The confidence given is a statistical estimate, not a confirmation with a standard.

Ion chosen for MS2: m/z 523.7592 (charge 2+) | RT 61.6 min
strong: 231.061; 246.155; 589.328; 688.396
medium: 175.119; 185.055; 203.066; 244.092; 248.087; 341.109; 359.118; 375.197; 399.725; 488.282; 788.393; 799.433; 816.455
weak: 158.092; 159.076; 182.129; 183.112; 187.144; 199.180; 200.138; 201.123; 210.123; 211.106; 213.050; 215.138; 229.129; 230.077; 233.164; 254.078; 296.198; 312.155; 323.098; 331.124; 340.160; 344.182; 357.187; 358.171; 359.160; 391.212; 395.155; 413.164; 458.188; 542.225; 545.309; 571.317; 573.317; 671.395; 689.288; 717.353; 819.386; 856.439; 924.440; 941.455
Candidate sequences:
#1 DDQVTLEAR	very strong
PTMs: none; Elemental formula: C42H71N13O18; Intensity explained: 81%; Backbone bonds with an ion: 7 of 8; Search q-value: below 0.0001; Protein match: NADH dehydrogenase I chain G (nuoG, Q6MIR8); Residues the ladder does not order: none
Assignments: y5 (589.328), y6 (688.396), y2 (246.155), b2 (231.061), b3 (359.118), y3 (375.197), a2 (203.066), y4 (488.282), y1 (175.119), y7-NH3 (799.433), y7 (816.455), y7-H2O²⁺ (399.725), b3-H2O (341.109), int DQ (244.092), y2-NH3 (229.129), int TL-CO (187.144), b4 (458.188), int TL (215.138), y3-NH3 (358.171), int VT-H2O (183.112), y1-NH3 (158.092), b2-H2O (213.050), a3 (331.124), y5-H2O (571.317), int TLE (344.182), int VT (201.123), y3-H2O (357.187)

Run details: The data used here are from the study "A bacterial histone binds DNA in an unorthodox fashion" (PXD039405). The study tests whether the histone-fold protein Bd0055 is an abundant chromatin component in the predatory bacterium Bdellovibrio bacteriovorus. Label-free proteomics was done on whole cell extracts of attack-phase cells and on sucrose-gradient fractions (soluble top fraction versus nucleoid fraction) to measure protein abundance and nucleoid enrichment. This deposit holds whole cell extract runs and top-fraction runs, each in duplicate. Conditions of this sample: organism: Bdellovibrio bacteriovorus; material: cells; extract: whole cell extract; method: Q Exactive, HCD, 120 min gradient. The enzyme used for digestion was trypsin. Fragmentation | HCD.